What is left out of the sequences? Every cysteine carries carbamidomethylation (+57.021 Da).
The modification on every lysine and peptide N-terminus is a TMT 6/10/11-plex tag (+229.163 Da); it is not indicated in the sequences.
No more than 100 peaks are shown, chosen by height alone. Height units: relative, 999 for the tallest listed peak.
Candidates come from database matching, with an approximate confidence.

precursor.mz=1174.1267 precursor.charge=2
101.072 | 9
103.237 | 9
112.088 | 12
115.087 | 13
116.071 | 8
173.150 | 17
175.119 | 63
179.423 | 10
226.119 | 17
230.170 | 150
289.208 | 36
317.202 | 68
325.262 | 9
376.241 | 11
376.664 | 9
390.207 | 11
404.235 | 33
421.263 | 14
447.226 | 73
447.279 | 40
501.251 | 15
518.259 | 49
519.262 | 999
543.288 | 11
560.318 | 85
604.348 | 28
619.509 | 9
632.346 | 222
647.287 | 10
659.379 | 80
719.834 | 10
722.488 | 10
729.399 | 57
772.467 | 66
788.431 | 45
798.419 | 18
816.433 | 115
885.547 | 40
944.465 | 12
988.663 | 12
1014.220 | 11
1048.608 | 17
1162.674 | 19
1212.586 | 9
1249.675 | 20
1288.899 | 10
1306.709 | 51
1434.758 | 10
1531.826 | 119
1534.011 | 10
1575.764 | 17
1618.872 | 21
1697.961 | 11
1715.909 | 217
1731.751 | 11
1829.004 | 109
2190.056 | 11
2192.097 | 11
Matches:
1. SSDLPSPQGSNYLIVLGSQR (99%)
Modifications: only the fixed ones; Formula: C99[13C]4H168N27[15N]O34; Monoisotopic mass: 2346.2382 Da; Precursor mass error: +0.3 ppm; Matched intensity: 90%; Backbone bonds with an ion: 18 of 19; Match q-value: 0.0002; From protein: Pyridoxal kinase (PDXK, O00764); Taxon: Homo sapiens; Neutral mass: 2346.239 Da; Peptide ends: one end was not made by the enzyme; Order not shown by the fragments: S18-Q19
Annotated peaks: 175.12 is y1+; 390.21 is y3+; 447.23 is y4+; 560.32 is y5+; 659.38 is y6+; 772.47 is y7+; 885.55 is y8+; 1048.61 is y9+; 1162.67 is y10+; 1249.68 is y11+; 1306.71 is y12+; 1434.76 is y13+; 1531.83 is y14+; 1618.87 is y15+; 1715.91 is y16+; 1829.00 is y17+; 317.20 is b1+; 404.24 is b2+; 519.26 is b3+; 632.35 is b4+; 729.40 is b5+; 816.43 is b6+; 1575.76 is b13+; 543.29 is y5-NH3+; 501.25 is b3-H2O+; 798.42 is b6-H2O+; 289.21 is a1+; 376.24 is a2+; 604.35 is a4+; 788.43 is a6+; 226.12 is internal PQ; 101.07 is Imm-Q; 112.09 is Imm-R-NH3; 230.17 is cleaved tag

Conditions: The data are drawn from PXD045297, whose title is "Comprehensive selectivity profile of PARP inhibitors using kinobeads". Sampled organism(s): Homo sapiens. The sample: material: lysate mix of HEK293, K-562, HepG2 cells and placenta; method: kinobeads pull-down, TMT labelled. Proteins were cut into peptides with trypsin.